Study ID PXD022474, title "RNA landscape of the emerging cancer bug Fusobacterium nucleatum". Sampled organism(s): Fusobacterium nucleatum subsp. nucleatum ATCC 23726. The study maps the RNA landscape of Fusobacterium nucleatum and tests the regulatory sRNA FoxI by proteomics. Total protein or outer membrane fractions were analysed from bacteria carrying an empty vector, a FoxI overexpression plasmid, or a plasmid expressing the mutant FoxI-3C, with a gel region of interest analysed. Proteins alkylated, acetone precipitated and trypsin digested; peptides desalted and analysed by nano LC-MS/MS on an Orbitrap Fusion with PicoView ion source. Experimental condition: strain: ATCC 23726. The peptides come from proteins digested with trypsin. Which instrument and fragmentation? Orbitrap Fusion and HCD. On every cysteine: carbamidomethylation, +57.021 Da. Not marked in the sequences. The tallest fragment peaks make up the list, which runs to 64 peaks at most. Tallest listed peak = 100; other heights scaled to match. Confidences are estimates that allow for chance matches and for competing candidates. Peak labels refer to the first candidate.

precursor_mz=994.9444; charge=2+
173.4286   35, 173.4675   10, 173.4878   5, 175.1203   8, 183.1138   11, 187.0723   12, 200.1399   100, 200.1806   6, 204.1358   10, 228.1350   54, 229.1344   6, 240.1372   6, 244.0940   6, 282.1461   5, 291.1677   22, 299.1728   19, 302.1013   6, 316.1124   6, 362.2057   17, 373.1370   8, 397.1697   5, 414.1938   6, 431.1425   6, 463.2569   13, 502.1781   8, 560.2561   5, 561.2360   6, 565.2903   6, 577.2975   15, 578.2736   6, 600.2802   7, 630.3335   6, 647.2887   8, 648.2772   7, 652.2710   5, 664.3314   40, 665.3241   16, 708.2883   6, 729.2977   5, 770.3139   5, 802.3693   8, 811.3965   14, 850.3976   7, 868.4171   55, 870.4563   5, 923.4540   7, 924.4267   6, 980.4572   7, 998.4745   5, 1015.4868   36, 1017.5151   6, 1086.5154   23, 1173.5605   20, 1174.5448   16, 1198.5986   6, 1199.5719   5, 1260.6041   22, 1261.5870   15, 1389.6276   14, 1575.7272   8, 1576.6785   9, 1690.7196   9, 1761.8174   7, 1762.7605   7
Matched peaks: [(187.0723, "int. AD"), (200.1399, "a2+"), (204.1358, "y2+"), (228.1350, "b2+"), (244.0940, "int. ADG"), (282.1461, "b3-NH3+"), (291.1677, "y3+"), (299.1728, "b3+"), (302.1013, "int. DGE"), (316.1124, "int. GEE"), (362.2057, "y4+"), (373.1370, "int. ADGE"), (397.1697, "b4-NH3+"), (414.1938, "b4+"), (431.1425, "int. DGEE"), (463.2569, "y5+"), (577.2975, "y6+"), (578.2736, "y12-H2O++"), (664.3314, "y7+"), (729.2977, "b7+"), (811.3965, "y8+"), (850.3976, "y9-H2O+"), (868.4171, "y9+"), (998.4745, "y10-NH3+"), (1015.4868, "y10+"), (1086.5154, "y11+"), (1173.5605, "y12+"), (1260.6041, "y13+"), (1389.6276, "y14+"), (1690.7196, "y17+")]
Putative peptide: NIADGEESSAFGFSNTASGK, probability 0.99
Molecular formula: C83H125N23O34 | Calculated monoisotopic mass: 1987.8759 Da | Explained intensity: 67% | Backbone bonds with an ion: 16 of 19 | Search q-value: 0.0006 | Protein match: Hep/Hag repeat protein (HMPREF0397_0591, D5RBK6) | Position in protein: 73-92 | Protein's organism: Fusobacterium nucleatum | Observed mass: 1987.874 Da